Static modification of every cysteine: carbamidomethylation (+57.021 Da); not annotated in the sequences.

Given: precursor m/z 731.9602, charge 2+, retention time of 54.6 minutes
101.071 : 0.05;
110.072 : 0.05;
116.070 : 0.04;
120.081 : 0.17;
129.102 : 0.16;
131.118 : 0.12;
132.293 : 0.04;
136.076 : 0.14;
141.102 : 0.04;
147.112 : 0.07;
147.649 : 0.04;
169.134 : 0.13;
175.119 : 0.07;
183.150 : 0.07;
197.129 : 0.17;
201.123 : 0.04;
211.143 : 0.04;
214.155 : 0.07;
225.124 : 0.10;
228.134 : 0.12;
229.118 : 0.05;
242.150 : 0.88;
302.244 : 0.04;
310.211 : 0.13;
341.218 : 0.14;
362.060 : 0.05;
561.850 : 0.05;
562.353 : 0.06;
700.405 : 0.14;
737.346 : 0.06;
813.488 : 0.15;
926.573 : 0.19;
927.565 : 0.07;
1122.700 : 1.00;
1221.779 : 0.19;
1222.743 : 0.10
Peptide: IQVPVLIQVNLAR (99%)
Chemical formula: C67H119N19O17 | Share of listed intensity explained: 72% | Bond coverage: 6 of 12 | From protein: Pyridoxal phosphate homeostasis protein (ANACAC_00306, B0M9T3) | Location: 115-127 | Organism: Anaerostipes caccae | Order taken from the database: I1-Q2, P4-V5, Q8-A12
Annotated peaks:
175.12,y1
700.41,y6
813.49,y7
926.57,y8
1122.70,y10
561.85,y10²⁺
1221.78,y11
242.15,b2
341.22,b3
225.12,b2-NH3
214.16,a2
169.13,int. VP-CO
197.13,int. VP
228.13,int. QV
310.21,int. PVL
101.07,immonium Q
562.35,y10²⁺+i

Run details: The study's record names Anaerostipes caccae and Pseudoramibacter alactolyticus. Recorded for this sample: material: cells; time: mid-exponential phase. The peptides result from digestion with trypsin. Precursors were fragmented using HCD; instrument: Q Exactive.